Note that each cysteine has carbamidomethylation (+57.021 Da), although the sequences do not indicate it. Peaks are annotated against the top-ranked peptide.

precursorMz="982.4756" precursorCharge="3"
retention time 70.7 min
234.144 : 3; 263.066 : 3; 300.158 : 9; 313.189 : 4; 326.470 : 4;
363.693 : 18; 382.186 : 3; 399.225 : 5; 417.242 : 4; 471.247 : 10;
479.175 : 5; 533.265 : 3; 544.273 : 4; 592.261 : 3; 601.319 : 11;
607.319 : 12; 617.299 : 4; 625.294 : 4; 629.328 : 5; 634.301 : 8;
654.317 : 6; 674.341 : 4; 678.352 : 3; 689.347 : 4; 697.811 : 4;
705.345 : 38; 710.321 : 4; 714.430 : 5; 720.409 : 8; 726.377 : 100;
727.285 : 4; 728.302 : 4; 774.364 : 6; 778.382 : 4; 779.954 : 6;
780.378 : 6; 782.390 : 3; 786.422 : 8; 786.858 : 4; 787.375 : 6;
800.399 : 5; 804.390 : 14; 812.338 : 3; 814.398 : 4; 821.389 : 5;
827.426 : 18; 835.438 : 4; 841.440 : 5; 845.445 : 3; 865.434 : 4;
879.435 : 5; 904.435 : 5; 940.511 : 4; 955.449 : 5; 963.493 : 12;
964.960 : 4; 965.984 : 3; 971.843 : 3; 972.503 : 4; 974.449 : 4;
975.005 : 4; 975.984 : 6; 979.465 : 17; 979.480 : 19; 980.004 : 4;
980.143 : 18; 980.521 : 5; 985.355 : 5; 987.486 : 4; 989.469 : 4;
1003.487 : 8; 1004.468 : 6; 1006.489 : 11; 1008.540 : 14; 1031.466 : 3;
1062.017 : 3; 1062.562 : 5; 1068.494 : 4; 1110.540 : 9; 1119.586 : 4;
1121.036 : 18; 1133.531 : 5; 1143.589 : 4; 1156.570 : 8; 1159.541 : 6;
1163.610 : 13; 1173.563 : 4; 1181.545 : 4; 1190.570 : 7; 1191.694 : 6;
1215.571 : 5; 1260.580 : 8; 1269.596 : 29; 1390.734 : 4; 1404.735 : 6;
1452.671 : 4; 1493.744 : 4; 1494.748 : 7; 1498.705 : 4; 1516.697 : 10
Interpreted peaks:
| m/z | ion |
|---|---|
| 417.242 | y3 |
| 629.328 | y5 |
| 726.377 | y6 |
| 363.693 | y6^2 |
| 827.426 | y7 |
| 940.511 | y8 |
| 544.273 | y9^2 |
| 1452.671 | y12 |
| 1121.036 | y20^2 |
| 1156.570 | y21^2 |
| 471.247 | b4 |
| 634.301 | b5 |
| 705.345 | b6 |
| 1006.489 | b9 |
| 1493.744 | b14 |
| 774.364 | y13-H2O^2 |
| 479.175 | internal DEYA |
| 1494.748 | b14 iso1 |
Likeliest peptide: LIDEYAPGFSSSIISYDM(ox)LTPPDLER [90%]
Modified residues: oxidation on M18
Mass error: -0.1 ppm
Bonds covered: 11 of 25
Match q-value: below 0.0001
Measured neutral mass: 2944.405 Da

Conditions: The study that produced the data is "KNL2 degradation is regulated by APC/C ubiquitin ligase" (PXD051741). Source species: Arabidopsis thaliana. Conditions of this sample: extract: IgG bead affinity purification, in-gel tryptic digest. The proteins underwent trypsin digestion. The data come from maXis.